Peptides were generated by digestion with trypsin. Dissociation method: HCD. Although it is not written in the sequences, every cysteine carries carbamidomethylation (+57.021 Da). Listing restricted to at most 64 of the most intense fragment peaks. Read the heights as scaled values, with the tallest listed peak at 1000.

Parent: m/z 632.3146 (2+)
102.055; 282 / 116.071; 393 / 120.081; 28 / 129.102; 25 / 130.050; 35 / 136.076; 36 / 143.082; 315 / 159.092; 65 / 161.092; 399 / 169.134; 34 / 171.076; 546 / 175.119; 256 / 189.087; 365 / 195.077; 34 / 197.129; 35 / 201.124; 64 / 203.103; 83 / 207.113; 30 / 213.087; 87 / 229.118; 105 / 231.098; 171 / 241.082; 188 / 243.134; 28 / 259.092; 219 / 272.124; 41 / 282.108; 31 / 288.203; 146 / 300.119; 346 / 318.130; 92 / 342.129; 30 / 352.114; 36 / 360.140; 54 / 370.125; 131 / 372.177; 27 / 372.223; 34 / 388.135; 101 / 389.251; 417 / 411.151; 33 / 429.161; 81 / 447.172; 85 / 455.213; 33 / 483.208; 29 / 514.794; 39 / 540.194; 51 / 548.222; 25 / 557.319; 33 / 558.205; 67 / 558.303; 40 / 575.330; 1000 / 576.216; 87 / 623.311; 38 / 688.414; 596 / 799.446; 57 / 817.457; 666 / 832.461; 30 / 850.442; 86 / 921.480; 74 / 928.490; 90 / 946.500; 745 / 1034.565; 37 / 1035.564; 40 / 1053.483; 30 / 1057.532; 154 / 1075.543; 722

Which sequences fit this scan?
STQ(deam)EEIWTLR
Estimated probability: 99%

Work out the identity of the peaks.
575.330 is y4, 946.500 is y7, 1075.543 is y8, 817.457 is y6, 688.414 is y5, 171.076 is b2-H2O, 389.251 is y3, 161.092 is a2, 189.087 is b2, 300.119 is b3-H2O, 102.055 is Imm-E, 175.119 is y1, 259.092 is int Q(deam)E, 241.082 is int Q(deam)E-H2O, 231.098 is int TQ(deam), 1057.532 is y8-H2O, 288.203 is y2, 370.125 is int Q(deam)EE-H2O, 388.135 is int Q(deam)EE, 318.130 is b3, 928.490 is y7-H2O, 213.087 is int TQ(deam)-H2O, 576.216 is b5, 447.172 is b4, 203.103 is int TQ(deam)-CO, 429.161 is b4-H2O, 558.205 is b5-H2O, 159.092 is Imm-W, 799.446 is y6-H2O, 360.140 is int TQ(deam)E, 558.303 is y4-NH3, 623.311 is precursor-H2O++, 372.223 is y3-NH3, 557.319 is y4-H2O, 342.129 is int TQ(deam)E-H2O, 243.134 is int EI, 372.177 is int EEI, 548.222 is a5

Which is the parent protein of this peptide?
Periplakin (PPL, O60437), residues 915 to 924.